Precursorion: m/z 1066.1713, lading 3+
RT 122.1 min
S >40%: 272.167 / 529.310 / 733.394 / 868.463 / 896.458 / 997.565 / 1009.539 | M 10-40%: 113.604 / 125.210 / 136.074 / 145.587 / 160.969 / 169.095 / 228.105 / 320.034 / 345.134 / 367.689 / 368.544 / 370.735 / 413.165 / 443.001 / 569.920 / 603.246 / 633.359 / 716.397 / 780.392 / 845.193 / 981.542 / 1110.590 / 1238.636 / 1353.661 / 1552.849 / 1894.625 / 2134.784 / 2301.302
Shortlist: {"[TMT6plex]-ALDFGYLTQDM[Oxidation]IDDYEPALM[Oxidation]FTIPR": "good"}
Modified residues: a TMT 6/10/11-plex tag on the N-terminus, oxidation on M11 and oxidation on M20; Molecular formula: C142[13C]4H219N30[15N]O45S2; Monoisotopic mass: 3195.5347 Da; Precursor mass error: -13.3 ppm; Explained intensity: 70%; Neutral mass: 3195.492 Da
Matched peaks: y(2) (272.167), y(5) (633.359), y(6) (780.392), y(11) (1353.661), b(3) (529.310), b(5) (733.394), b(6) (896.458), b(7) (1009.539), b(8) (1110.590), b(9) (1238.636), y(6)-CH4SO (716.397), y(9)-CH4SO (997.565), a(6) (868.463), a(7) (981.542), int PA (169.095), int TQD (345.134), imm. Y (136.074)

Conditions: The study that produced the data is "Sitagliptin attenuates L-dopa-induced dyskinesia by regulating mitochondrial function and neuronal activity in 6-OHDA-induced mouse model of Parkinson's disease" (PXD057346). Sample species: Mus musculus. Sample conditions: run type: fraction series; material: striatum; mixed conditions: vehicle + L-dopa and sitagliptin + L-dopa; fraction: fraction 01. Proteolysis was carried out with trypsin. Acquisition details: instrument Orbitrap Exploris 240, fragmentation HCD.